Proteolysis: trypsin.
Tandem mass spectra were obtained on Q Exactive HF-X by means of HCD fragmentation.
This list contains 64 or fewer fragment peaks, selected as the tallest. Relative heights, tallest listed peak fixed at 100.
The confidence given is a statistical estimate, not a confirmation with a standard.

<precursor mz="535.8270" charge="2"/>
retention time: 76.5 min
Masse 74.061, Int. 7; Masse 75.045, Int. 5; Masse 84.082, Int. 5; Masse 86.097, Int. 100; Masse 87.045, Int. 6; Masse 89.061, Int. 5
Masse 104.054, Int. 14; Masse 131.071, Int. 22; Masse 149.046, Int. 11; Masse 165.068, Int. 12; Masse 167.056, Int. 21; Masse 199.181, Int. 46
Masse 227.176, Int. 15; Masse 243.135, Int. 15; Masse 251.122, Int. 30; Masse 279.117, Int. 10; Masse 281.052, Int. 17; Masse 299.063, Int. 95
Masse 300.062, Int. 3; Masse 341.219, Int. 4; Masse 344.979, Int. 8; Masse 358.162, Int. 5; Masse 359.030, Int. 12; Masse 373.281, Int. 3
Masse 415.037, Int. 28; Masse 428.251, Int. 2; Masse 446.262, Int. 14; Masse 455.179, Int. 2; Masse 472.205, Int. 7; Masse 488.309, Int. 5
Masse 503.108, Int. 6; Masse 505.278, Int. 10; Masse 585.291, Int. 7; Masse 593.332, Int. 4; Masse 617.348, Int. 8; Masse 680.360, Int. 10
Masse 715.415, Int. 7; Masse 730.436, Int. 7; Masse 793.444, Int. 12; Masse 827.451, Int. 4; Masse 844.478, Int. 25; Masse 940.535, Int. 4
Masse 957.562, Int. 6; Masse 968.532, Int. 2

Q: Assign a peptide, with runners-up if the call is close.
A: ILNIEDIIK
Probability: 0.99

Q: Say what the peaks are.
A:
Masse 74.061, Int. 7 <n/a>; Masse 75.045, Int. 5 <n/a>; Masse 84.082, Int. 5 <K-NH3 immonium>; Masse 86.097, Int. 100 <L/I immonium>; Masse 87.045, Int. 6 <n/a>; Masse 89.061, Int. 5 <n/a>
Masse 104.054, Int. 14 <n/a>; Masse 131.071, Int. 22 <n/a>; Masse 149.046, Int. 11 <n/a>; Masse 165.068, Int. 12 <n/a>; Masse 167.056, Int. 21 <n/a>; Masse 199.181, Int. 46 <a2>
Masse 227.176, Int. 15 <b2>; Masse 243.135, Int. 15 <n/a>; Masse 251.122, Int. 30 <n/a>; Masse 279.117, Int. 10 <n/a>; Masse 281.052, Int. 17 <n/a>; Masse 299.063, Int. 95 <n/a>
Masse 300.062, Int. 3 <n/a>; Masse 341.219, Int. 4 <b3>; Masse 344.979, Int. 8 <n/a>; Masse 358.162, Int. 5 <int(IED)>; Masse 359.030, Int. 12 <n/a>; Masse 373.281, Int. 3 <y3>
Masse 415.037, Int. 28 <n/a>; Masse 428.251, Int. 2 <n/a>; Masse 446.262, Int. 14 <n/a>; Masse 455.179, Int. 2 <n/a>; Masse 472.205, Int. 7 <int(NIED)>; Masse 488.309, Int. 5 <y4>
Masse 503.108, Int. 6 <n/a>; Masse 505.278, Int. 10 <n/a>; Masse 585.291, Int. 7 <n/a>; Masse 593.332, Int. 4 <n/a>; Masse 617.348, Int. 8 <y5>; Masse 680.360, Int. 10 <b6-H2O>
Masse 715.415, Int. 7 <n/a>; Masse 730.436, Int. 7 <y6>; Masse 793.444, Int. 12 <b7-H2O>; Masse 827.451, Int. 4 <y7-NH3>; Masse 844.478, Int. 25 <y7>; Masse 940.535, Int. 4 <y8-NH3>
Masse 957.562, Int. 6 <y8>; Masse 968.532, Int. 2 <n/a>

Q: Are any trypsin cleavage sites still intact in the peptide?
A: No missed sites.

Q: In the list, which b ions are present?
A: b2 and b3.

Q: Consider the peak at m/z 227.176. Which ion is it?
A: m/z 227.176 is due to b2, that is, the first 2 residues (IL), charge 1+.